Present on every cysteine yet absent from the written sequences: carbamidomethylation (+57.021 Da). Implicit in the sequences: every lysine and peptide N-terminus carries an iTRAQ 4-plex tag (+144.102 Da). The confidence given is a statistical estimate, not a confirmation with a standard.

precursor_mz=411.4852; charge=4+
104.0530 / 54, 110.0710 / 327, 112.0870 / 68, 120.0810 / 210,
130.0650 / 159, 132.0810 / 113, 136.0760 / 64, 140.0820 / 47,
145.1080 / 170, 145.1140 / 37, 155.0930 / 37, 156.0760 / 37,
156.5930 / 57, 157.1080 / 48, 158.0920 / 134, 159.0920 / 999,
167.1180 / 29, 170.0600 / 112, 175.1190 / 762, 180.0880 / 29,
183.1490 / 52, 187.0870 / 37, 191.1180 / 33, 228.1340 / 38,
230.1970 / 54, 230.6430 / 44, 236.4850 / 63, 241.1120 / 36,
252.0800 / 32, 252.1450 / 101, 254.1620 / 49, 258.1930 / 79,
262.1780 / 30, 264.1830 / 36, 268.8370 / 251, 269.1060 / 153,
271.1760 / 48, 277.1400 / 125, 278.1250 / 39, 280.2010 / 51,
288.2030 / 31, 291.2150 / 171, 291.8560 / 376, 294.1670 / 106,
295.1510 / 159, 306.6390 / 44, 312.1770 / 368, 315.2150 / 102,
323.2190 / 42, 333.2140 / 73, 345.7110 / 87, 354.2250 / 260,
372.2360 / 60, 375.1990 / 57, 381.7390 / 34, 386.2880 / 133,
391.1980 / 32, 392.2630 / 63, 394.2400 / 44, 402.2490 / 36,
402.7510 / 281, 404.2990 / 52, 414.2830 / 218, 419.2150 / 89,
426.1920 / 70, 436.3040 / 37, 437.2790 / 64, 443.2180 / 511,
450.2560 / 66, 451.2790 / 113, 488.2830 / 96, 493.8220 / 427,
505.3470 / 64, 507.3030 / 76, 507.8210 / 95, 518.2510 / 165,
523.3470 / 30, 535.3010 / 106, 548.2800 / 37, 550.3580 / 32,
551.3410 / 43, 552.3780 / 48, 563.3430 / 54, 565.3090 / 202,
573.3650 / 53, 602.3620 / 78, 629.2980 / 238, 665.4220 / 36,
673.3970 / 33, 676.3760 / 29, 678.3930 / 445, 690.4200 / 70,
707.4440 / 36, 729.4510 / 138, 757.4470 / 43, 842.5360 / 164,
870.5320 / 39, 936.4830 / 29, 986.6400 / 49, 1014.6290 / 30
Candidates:
1) LGVHRPPLWMHR (almost certain, 99%)
Modifications: only the fixed ones; Calculated monoisotopic mass: 1641.9160 Da; Mass error: -2.6 ppm; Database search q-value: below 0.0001; Protein's organism: Mus musculus; Residues the ladder does not order: none
Peak labels: 159.09 [imm(W)]; 175.12 [y1]; 443.22 [y3]; 312.18 [y2]; 110.07 [imm(H)]; 402.75 [b6++]; 354.23 [b5++]; 268.84 [b6+++]; 629.30 [y4]; 414.28 [b3]; 145.11 [cleaved tag]; 295.15 [y2-NH3]; 269.11 [int. MH]; 158.09 [y1-NH3]; 386.29 [a3]; 451.28 [b7++]; 294.17 [y2-H2O]; 315.22 [b2]; 507.82 [b8++]; 345.71 [b5-NH3++]; 258.19 [b1]; 690.42 [b5-NH3]; 426.19 [y3-NH3]; 112.09 [imm(R-NH3)]; 450.26 [int. GVHR]; 236.49 [b5+++]; 156.59 [y2++]; 104.05 [imm(M)]; 230.20 [a1]; 254.16 [int. RP]; 986.64 [a8]; 157.11 [y1-H2O]; 306.64 [y4-NH3++]; 394.24 [b6-NH3++]; 551.34 [b4]; 707.44 [b5]; 241.11 [int. MH-CO]; 523.35 [a4]; 1014.63 [b8]; 936.48 [y7]

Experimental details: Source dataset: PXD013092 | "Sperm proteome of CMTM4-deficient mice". Organism: Mus musculus. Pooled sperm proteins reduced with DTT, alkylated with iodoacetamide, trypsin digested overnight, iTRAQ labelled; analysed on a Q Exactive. For digestion, trypsin was used. Instrument | Q Exactive.